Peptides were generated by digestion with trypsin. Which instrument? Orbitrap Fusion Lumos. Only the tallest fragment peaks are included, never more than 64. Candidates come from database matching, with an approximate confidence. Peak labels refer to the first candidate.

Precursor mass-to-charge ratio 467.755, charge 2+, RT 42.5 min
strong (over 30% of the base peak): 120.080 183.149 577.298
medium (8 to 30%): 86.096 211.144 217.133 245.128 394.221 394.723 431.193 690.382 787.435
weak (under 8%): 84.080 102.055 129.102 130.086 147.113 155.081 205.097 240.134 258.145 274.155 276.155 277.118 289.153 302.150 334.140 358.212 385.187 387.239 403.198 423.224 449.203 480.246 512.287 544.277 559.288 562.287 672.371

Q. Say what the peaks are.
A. 147.113 y1 +K, 276.155 y2 +E, 423.224 y3 +F, 480.246 y4 +G, 577.298 y5 +P, 289.153 y5++, 690.382 y6 +L, 787.435 y7 +P, 394.221 y7++, 245.128 b2 +FP, 358.212 b3 +L, 512.287 b5 +PG, 129.102 y1-H2O, 130.086 y1-NH3, 258.145 y2-H2O, 559.288 y5-H2O, 672.371 y6-H2O, 217.133 a2, 155.081 int PG, 183.149 int PL-CO, 205.097 int GF, 211.144 int PL, 277.118 int FE, 302.150 int PGF, 334.140 int GFE, 431.193 int PGFE, 84.080 K-NH3 immonium, 86.096 L/I immonium, 102.055 E immonium, 120.080 F immonium

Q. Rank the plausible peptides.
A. FPLPGFEK - 99%

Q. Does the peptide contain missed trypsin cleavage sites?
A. No missed cleavages.